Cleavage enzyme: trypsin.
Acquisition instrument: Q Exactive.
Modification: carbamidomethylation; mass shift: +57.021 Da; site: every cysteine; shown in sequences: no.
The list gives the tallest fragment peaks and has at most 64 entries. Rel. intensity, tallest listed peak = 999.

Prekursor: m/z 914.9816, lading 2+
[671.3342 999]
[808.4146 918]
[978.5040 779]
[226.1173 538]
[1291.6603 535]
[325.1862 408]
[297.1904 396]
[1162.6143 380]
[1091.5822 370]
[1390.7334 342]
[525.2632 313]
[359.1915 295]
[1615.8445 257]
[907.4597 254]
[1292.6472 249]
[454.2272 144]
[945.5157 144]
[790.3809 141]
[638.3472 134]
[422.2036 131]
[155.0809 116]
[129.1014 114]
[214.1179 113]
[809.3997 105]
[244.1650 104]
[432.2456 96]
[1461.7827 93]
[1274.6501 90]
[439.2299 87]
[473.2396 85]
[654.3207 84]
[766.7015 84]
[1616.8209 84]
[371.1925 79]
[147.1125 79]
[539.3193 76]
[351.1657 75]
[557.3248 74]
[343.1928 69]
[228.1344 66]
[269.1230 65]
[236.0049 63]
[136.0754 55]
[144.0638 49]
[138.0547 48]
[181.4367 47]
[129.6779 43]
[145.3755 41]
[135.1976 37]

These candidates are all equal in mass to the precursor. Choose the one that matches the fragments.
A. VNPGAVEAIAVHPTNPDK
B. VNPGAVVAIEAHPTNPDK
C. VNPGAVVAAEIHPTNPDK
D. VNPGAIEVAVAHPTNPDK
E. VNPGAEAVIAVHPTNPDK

VNPGAVEAIAVHPTNPDK, labeled A. Compare the matched b and y ions: 15 for A, 11 for B, 11 for C, 12 for D and 13 for E.

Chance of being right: 99%
Peak annotations: y1+ +K (147.1125); y3+ +PD (359.1915); y4+ +N (473.2396); y6+ +PT (671.3342); y8+ +VH (907.4597); y9+ +A (978.5040); y10+ +I (1091.5822); y11+ +A (1162.6143); y12+ +E (1291.6603); y13+ +V (1390.7334); y14+ +A (1461.7827); y16+ +PG (1615.8445); y16++ (808.4146); b2+ +VN (214.1179); b5+ +PGA (439.2299); y1-H2O+ (129.1014); y7-H2O+ (790.3809); y12-NH3+ (1274.6501); b4-NH3+ (351.1657); b5-NH3+ (422.2036); internal PG (155.0809); internal PGA (226.1173); internal GAV (228.1344); internal NPG (269.1230); internal PGAV (325.1862); internal AVEA (371.1925); internal PGAVE (454.2272); internal PGAVEA (525.2632)